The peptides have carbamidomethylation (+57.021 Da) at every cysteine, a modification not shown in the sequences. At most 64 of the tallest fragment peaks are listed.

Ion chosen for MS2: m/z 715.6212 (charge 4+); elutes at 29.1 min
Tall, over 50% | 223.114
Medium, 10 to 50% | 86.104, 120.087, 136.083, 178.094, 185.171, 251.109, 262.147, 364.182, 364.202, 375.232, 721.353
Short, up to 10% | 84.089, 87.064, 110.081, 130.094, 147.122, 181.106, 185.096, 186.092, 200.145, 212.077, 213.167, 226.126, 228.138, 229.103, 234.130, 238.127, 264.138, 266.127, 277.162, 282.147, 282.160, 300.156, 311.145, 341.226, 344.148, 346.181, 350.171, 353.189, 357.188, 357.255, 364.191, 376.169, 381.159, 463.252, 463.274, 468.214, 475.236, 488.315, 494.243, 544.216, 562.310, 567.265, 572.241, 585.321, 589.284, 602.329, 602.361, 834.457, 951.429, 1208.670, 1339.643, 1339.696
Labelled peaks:
a2: 223.114
b2: 251.109
y2: 262.147
PTT-H2O internal: 282.147
PTT internal: 300.156
LLN internal: 341.226
b3-H2O: 346.181
GGEL internal: 357.188
b3: 364.191
y3: 375.232
NFN internal: 376.169
HGGE internal: 381.159
b4: 463.252
FNNV internal: 475.236
y4: 488.315
b5: 562.310
y5-NH3: 585.321
y5: 602.361
y11: 1208.670
y12: 1339.696
Best match: SYLVVPTTANFNNVMHGGELLNLLDK [0.90]
Molecular formula: C128H203N33O39S | Monoisotopic mass: 2858.4637 Da | Protein: Protein VdlD (vdlD, P0A0Q7) | Measured neutral mass: 2858.456 Da | Peptide ends: one end was not made by the enzyme

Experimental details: Conditions of this sample: organism: Helicobacter pylori. Peptides were generated by digestion with trypsin.